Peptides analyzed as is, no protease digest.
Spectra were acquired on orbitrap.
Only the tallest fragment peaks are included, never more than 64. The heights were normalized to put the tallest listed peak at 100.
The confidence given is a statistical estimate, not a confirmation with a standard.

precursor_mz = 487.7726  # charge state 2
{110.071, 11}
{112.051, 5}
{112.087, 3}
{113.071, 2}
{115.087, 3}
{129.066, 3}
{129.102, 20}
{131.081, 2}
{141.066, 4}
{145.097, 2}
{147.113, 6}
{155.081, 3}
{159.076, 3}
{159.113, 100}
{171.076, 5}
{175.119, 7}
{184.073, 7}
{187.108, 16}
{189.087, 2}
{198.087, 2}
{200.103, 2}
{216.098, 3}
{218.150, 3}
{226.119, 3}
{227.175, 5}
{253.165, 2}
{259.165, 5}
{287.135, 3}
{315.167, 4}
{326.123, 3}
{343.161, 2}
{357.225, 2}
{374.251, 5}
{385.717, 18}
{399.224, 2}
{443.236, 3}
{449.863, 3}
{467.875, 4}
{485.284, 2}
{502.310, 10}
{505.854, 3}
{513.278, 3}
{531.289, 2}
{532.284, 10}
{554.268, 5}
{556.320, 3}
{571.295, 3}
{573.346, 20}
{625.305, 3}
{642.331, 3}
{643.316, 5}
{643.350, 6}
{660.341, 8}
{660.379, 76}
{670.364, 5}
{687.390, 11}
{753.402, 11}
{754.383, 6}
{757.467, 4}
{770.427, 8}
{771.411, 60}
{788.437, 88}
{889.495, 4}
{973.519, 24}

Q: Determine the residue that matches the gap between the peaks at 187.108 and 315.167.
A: The residue matching the gap of 128.059 is glutamine (Q), residue mass 128.059.

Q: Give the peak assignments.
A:
- 147.113: y1
- 218.150: y2
- 374.251: y3
- 502.310: y4
- 573.346: y5
- 660.379: y6
- 788.437: y7
- 187.108: b2
- 315.167: b3
- 129.102: y1-H2O
- 357.225: y3-NH3
- 485.284: y4-NH3
- 556.320: y5-NH3
- 643.350: y6-NH3
- 770.427: y7-H2O
- 771.411: y7-NH3
- 385.717: y7-H2O++
- 159.113: a2
- 131.081: int SA-CO
- 141.066: int SA-H2O
- 159.076: int SA
- 198.087: int QS-H2O
- 200.103: int AQ
- 216.098: int QS
- 287.135: int QSA
- 443.236: int SAQR
- 112.087: imm(R-NH3)

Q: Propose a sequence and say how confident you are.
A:
1) SVQSAQRAK (99%)